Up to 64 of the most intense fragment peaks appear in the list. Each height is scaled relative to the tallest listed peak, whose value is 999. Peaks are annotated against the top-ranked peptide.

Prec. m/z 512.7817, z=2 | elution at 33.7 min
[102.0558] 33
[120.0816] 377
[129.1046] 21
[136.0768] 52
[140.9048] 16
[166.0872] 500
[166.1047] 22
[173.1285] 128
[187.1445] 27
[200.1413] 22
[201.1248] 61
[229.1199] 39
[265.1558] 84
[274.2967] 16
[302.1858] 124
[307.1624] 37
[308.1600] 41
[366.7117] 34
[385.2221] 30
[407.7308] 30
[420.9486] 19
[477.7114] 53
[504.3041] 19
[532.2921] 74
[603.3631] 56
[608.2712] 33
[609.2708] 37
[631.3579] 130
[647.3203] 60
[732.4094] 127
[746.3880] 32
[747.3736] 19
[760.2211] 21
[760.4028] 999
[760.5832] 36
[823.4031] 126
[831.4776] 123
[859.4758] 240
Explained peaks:
y1 +F	166.0872
y2 +V	265.1558
b2 +LD	229.1199
b3 +R	385.2221
b4 +F	532.2921
b5 +V	631.3579
b6 +E	760.4028
b7 +V	859.4758
a2	201.1248
a5	603.3631
a6	732.4094
a7	831.4776
immonium E	102.0558
immonium F	120.0816
Top hit: LDRFVEVF
Conf.: 0.99
Mods: none
Calculated mass: 1023.5389 Da
Matched intensity: 74%
Bond coverage: 6 of 7
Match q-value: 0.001
Residues the ladder does not order: L1-D2

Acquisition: Organism of origin: Desulfofundulus sp. TPOSR. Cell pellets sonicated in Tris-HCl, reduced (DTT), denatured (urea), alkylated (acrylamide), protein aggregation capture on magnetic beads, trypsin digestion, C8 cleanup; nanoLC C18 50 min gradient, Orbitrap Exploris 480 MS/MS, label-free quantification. Sample conditions: strain: TPOSR (DSM 110707); genome: GCF_011393055.1; material: cells; treatment: methanol (20 mM) as electron donor; time: mid-exponential phase. The digest was prepared with trypsin. The spectra come from Orbitrap Exploris 480, and fragmentation was by HCD.